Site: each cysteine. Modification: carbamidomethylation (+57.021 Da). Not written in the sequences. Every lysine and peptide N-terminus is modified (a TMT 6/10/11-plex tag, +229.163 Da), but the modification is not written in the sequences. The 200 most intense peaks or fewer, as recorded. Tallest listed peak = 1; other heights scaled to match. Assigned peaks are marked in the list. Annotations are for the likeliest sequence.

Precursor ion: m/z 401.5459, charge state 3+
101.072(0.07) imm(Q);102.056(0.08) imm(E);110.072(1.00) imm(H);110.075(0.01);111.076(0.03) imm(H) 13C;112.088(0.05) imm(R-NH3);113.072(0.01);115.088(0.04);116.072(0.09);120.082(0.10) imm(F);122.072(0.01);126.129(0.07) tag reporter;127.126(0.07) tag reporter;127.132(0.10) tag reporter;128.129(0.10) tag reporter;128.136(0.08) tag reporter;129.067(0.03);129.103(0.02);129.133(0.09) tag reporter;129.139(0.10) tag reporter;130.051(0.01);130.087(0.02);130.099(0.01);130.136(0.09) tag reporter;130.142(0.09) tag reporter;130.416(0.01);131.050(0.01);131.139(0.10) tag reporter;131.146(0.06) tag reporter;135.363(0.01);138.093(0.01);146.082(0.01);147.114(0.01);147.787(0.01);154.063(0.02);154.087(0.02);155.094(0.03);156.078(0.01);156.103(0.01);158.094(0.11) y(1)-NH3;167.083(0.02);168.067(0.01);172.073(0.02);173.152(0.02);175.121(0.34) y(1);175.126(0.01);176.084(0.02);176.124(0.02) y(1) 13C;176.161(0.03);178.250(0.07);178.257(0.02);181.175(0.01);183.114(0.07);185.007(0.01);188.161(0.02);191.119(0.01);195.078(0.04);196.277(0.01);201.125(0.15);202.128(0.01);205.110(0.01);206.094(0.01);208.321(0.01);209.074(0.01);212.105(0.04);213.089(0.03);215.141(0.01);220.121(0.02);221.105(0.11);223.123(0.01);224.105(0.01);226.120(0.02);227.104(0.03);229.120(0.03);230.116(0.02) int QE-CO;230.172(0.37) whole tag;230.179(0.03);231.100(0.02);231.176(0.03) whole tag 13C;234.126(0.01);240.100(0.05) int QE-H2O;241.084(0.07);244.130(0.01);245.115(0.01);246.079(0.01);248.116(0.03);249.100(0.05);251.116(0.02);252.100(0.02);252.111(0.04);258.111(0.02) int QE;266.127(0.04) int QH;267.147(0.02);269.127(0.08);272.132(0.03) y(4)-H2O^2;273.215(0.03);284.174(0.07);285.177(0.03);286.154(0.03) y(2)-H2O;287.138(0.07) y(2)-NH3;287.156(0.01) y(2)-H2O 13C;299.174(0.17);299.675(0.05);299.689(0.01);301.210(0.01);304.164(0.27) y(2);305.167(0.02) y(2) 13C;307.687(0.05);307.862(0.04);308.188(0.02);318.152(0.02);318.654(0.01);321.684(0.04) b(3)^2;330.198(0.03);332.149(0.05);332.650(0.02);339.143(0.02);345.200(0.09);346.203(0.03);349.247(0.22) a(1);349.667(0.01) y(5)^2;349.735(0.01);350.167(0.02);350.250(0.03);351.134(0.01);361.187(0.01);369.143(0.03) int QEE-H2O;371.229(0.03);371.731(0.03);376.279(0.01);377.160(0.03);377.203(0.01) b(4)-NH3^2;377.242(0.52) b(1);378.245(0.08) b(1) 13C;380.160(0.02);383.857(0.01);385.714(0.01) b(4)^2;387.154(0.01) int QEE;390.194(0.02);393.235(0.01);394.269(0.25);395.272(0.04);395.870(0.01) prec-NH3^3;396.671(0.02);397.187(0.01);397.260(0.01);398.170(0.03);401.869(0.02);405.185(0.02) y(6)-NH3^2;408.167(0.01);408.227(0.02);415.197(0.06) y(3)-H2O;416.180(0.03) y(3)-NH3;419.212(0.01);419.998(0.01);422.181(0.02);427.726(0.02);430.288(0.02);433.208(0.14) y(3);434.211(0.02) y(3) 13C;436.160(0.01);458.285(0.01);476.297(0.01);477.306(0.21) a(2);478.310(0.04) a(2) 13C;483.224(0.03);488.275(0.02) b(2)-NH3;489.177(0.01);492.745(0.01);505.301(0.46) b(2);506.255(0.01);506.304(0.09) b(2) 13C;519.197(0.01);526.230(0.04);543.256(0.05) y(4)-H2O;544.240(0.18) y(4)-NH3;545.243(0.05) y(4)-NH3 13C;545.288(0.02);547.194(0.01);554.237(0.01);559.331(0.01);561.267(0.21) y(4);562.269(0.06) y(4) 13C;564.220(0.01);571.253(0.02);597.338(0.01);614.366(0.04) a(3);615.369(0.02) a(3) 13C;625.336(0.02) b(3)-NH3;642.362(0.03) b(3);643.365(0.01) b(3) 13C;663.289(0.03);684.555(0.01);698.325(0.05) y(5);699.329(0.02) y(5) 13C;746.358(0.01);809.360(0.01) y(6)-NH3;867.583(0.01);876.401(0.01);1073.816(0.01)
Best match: FQHQEER
ID confidence: secure
Mods: only the fixed ones; Elemental formula: C49[13C]4H80N15[15N]O16; Mass error: +9.6 ppm; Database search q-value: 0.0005; Organism: Desulfitobacterium hafniense; Peptide ends: one end was not made by the enzyme; Order not fixed by the main ion series: none

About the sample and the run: The material is from Desulfitobacterium hafniense DCB-2. Conditions of this sample: strain: DCB-2; material: cells; extract: OFF-Gel peptide fraction; fraction: 05. Digestion: trypsin. Tandem mass spectra were obtained on Orbitrap Fusion Lumos by means of HCD fragmentation.